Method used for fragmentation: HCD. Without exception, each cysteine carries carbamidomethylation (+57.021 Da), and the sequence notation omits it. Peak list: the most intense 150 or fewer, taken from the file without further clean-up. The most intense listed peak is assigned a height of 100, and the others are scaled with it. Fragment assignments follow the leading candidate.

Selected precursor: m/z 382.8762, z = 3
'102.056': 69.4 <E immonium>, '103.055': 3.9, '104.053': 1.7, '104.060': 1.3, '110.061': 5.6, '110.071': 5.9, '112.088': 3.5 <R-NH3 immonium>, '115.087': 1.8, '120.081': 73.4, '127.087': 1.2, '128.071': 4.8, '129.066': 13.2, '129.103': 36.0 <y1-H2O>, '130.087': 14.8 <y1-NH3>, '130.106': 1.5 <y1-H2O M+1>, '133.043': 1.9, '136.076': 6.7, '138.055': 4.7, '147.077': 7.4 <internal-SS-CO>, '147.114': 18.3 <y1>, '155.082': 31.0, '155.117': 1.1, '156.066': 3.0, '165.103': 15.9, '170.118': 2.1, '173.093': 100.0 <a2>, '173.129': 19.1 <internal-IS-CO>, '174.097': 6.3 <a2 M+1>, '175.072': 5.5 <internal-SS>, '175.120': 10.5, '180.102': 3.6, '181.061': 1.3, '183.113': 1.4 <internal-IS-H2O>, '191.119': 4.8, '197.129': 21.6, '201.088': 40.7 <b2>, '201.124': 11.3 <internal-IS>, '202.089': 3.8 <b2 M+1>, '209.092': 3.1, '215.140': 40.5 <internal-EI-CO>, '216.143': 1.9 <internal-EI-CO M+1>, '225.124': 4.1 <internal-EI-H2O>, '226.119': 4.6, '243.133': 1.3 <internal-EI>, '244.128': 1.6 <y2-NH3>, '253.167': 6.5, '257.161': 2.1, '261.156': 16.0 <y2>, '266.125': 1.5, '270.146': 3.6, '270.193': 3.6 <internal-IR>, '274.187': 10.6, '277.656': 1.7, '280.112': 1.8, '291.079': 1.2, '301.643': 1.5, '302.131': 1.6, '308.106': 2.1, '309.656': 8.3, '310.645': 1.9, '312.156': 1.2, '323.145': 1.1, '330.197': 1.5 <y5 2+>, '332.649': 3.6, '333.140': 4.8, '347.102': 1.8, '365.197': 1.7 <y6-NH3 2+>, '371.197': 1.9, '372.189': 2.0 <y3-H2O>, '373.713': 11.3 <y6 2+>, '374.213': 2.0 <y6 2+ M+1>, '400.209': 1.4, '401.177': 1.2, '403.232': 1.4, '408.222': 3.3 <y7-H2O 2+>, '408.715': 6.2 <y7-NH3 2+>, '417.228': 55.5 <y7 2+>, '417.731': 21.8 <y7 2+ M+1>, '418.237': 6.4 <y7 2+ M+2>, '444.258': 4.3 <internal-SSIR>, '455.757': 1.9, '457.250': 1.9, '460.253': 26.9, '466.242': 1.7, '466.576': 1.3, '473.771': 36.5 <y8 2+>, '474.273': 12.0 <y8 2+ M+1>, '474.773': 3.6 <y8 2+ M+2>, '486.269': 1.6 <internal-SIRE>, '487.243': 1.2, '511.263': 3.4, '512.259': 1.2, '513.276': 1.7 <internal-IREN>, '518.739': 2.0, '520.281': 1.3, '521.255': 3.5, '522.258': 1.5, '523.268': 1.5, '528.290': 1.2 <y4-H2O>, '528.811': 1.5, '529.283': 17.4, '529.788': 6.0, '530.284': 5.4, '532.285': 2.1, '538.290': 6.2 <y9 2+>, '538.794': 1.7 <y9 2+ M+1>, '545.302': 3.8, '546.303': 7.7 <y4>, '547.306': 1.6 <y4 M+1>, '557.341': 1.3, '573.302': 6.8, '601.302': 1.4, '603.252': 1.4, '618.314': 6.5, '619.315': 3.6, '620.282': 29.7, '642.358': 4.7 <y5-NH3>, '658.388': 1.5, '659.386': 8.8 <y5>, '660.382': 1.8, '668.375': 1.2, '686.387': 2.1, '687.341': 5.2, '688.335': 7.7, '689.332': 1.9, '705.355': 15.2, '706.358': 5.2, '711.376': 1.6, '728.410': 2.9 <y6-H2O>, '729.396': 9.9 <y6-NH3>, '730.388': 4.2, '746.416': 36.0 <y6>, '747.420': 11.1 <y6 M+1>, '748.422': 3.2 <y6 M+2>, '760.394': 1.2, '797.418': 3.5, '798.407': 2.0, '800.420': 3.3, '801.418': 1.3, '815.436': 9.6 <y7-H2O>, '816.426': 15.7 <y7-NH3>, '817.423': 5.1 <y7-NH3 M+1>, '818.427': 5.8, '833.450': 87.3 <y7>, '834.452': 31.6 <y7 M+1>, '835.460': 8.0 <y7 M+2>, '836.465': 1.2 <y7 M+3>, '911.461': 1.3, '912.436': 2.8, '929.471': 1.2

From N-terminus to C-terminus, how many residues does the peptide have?
The peptide has 10 residues.

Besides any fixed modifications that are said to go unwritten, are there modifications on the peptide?
Negative.

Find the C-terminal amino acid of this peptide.
K (lysine).

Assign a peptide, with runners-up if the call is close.
AEISSIRENK (99%)

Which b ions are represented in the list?
b2.

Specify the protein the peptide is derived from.
Ankycorbin (RAI14, Q9P0K7), residues 314 to 323.